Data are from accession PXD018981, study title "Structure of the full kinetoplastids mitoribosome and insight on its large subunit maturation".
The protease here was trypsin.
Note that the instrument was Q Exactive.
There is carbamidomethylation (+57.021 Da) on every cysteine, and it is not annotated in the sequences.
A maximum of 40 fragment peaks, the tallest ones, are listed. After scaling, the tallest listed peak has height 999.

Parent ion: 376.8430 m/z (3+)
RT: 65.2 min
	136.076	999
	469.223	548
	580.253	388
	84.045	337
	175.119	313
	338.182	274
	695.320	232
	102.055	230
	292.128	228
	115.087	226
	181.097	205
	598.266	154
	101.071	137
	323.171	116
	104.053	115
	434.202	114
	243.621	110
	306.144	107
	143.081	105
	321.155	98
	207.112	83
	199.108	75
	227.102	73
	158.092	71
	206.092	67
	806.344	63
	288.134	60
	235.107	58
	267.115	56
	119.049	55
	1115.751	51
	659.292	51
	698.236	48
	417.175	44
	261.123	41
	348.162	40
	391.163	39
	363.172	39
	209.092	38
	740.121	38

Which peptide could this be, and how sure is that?
- AAYQPEMYR, probability 99%

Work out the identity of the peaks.
* 84.045 = Imm-E-H2O
* 101.071 = Imm-Q
* 102.055 = Imm-E
* 104.053 = Imm-M
* 115.087 = a2
* 136.076 = Imm-Y
* 143.081 = b2
* 158.092 = y1-NH3
* 175.119 = y1
* 199.108 = int PE-CO
* 207.112 = int AY-CO
* 209.092 = int PE-H2O
* 227.102 = int PE
* 235.107 = int AY
* 288.134 = b3-H2O
* 292.128 = int YQ
* 306.144 = b3
* 321.155 = y2-NH3
* 338.182 = y2
* 348.162 = y5++
* 417.175 = b4-NH3
* 434.202 = b4
* 469.223 = y3
* 580.253 = y4-H2O
* 598.266 = y4
* 695.320 = y5
* 806.344 = y6-NH3

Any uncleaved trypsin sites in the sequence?
Missed cleavages: none.

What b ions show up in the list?
b2, b3 and b4.

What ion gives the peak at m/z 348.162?
The annotation at m/z 348.162 is y5++, which stands for the last 5 residues (PEMYR), charge 2+.

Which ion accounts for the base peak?
At m/z 136.076: Imm-Y, corresponding to the immonium ion of tyrosine.